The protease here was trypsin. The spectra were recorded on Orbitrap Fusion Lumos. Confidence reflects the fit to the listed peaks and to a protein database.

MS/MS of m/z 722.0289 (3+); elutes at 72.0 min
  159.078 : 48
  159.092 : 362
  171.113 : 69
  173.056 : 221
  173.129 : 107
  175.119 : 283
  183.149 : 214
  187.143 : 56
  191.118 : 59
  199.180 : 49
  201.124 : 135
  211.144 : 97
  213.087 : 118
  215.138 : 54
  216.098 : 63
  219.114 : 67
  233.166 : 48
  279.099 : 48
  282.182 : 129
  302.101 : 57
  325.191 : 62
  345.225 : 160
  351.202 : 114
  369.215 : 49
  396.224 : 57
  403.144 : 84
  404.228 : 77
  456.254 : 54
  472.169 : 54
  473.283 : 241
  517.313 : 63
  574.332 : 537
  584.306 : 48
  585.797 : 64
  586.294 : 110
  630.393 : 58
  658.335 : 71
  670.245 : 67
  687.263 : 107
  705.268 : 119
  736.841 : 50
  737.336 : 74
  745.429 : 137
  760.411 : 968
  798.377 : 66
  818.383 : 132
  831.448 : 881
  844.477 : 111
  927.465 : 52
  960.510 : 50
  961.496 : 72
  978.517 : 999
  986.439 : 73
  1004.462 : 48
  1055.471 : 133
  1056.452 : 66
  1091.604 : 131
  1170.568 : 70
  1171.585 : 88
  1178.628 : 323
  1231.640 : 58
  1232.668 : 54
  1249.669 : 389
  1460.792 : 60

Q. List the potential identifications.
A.
1) GN[+0.9840]ETSTNPIASIFAWTQGLR, high

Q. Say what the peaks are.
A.
y8: 978.52
y6: 760.41
y7: 831.45
y5: 574.33
y11: 1249.67
imm. W: 159.09
y10: 1178.63
y1: 175.12
y4: 473.28
b2: 173.06
int PI-CO: 183.15
y3: 345.23
int SI: 201.12
b11-H2O: 1055.47
y9: 1091.60
int PIA: 282.18
b7: 705.27
b7-H2O: 687.26
int SI-CO: 173.13
int PI: 211.14
b4: 403.14
b10: 986.44
y8-NH3: 961.50
int GL: 171.11
int FA: 219.11
b11-NH3: 1056.45
int TN: 216.10
int FA-CO: 191.12
int NPIA: 396.22
b3: 302.10
y4-NH3: 456.25
b5-H2O: 472.17
y8-H2O: 960.51
int PIAS: 369.22
int AS: 159.08

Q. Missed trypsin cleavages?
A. The peptide contains none.

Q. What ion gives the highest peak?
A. m/z 978.517 is identified as y8, representing the last 8 residues (FAWTQGLR), charge 1+.